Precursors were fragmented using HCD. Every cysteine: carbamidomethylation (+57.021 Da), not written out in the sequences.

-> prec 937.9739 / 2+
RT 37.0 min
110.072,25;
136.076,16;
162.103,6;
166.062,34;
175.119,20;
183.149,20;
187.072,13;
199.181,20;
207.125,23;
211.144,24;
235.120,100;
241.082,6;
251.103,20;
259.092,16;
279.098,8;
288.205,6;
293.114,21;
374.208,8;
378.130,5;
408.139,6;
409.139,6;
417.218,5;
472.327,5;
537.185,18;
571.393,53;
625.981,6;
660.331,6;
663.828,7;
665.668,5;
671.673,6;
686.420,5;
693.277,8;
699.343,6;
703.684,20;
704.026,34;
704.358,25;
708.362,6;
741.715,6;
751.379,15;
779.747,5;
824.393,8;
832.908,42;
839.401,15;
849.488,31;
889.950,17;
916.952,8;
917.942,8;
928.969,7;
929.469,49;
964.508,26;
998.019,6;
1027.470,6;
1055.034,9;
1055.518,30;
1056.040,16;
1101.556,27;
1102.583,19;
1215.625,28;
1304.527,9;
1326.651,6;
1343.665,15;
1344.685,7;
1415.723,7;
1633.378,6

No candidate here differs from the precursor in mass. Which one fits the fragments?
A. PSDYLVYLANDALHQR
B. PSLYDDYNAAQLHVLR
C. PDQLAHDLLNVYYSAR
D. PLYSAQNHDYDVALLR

The answer is D.

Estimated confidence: 99%
Fragment assignments:
y1	175.119
y2	288.205
y4	472.327
y5	571.393
y6	686.420
y7	849.488
y8	964.508
y9	1101.556
y10	1215.625
y11	1343.665
y13++	751.379
y14++	832.908
b2	211.144
b3	374.208
b6	660.331
y11-NH3	1326.651
y11-NH3++	663.828
y12-NH3++	699.343
y14-NH3++	824.393
a2	183.149
prec-H2O++	928.969
prec-NH3++	929.469
internal YS	251.103
internal DY	279.098
immonium H	110.072
immonium Y	136.076